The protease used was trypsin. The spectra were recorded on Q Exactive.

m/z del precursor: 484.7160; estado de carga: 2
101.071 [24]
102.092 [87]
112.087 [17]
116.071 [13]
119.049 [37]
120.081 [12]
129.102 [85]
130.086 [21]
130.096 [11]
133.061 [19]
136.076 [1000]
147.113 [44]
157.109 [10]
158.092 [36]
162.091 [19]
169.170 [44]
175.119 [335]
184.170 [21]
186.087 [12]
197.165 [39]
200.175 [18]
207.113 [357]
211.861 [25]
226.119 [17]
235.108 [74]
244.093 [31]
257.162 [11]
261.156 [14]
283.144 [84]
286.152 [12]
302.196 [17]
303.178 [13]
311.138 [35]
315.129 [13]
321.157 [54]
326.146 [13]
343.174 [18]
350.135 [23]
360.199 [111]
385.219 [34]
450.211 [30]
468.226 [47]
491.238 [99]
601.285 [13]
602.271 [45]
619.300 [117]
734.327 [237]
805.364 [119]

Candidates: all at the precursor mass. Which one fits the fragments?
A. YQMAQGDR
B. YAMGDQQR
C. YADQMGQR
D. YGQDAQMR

Option: C; peptide: YADQMGQR.

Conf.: 0.99
Peak identities:
- immonium Q, 101.071
- immonium R-NH3, 112.087
- immonium Y, 136.076
- y1-H2O, 157.109
- y1-NH3, 158.092
- y1, 175.119
- GQ internal, 186.087
- a2, 207.113
- b2, 235.108
- DQ internal, 244.093
- y2-NH3, 286.152
- y2, 303.178
- ADQ internal, 315.129
- y3-NH3, 343.174
- b3, 350.135
- y3, 360.199
- y4, 491.238
- y5-NH3, 602.271
- y5, 619.300
- y6, 734.327
- y7, 805.364